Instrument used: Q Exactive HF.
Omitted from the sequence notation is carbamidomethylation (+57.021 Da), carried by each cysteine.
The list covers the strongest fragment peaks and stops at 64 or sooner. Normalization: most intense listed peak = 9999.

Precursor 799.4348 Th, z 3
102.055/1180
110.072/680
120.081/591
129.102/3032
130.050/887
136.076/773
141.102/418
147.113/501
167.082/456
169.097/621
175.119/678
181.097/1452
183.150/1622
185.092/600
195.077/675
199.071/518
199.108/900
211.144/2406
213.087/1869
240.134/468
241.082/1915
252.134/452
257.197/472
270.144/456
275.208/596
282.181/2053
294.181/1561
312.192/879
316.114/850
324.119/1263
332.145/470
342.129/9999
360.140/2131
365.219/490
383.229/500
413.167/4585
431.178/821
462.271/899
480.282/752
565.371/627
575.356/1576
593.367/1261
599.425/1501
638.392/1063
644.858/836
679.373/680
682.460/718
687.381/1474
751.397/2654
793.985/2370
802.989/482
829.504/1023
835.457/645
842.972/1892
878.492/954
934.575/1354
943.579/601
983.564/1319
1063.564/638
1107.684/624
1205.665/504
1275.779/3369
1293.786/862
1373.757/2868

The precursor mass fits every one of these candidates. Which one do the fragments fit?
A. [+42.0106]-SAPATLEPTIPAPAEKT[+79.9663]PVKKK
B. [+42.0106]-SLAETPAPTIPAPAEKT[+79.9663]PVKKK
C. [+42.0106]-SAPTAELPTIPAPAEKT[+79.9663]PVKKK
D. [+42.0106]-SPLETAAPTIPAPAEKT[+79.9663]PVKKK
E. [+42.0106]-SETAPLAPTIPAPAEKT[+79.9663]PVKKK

Select E ([+42.0106]-SETAPLAPTIPAPAEKT[+79.9663]PVKKK).

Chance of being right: 0.99
Fragment matches:
102.055	a1
129.102	y1-H2O
130.050	b1
141.102	internal AP-CO
147.113	y1
169.097	internal AP
181.097	internal PT-H2O
183.150	internal PL-CO
199.108	internal PT
211.144	internal PL
240.134	internal APA
241.082	b2-H2O
252.134	internal TAP-H2O
257.197	y2-H2O
270.144	internal TAP
275.208	y2
282.181	internal APL
294.181	internal PTI-H2O
312.192	internal PTI
332.145	a3
342.129	b3-H2O
360.140	b3
383.229	internal TAPL
413.167	b4-H2O
431.178	b4
480.282	internal PLAPT
593.367	internal PLAPTI
599.425	y5
638.392	y12-H3PO4 2+
682.460	y6-H3PO4
687.381	y12 2+
793.985	y15-H3PO4 2+
829.504	y16-H3PO4 2+
842.972	y15 2+
878.492	y16 2+
934.575	y18-H3PO4 2+
983.564	y18 2+
1107.684	y10-H3PO4
1205.665	y10
1275.779	y12-H3PO4
1373.757	y12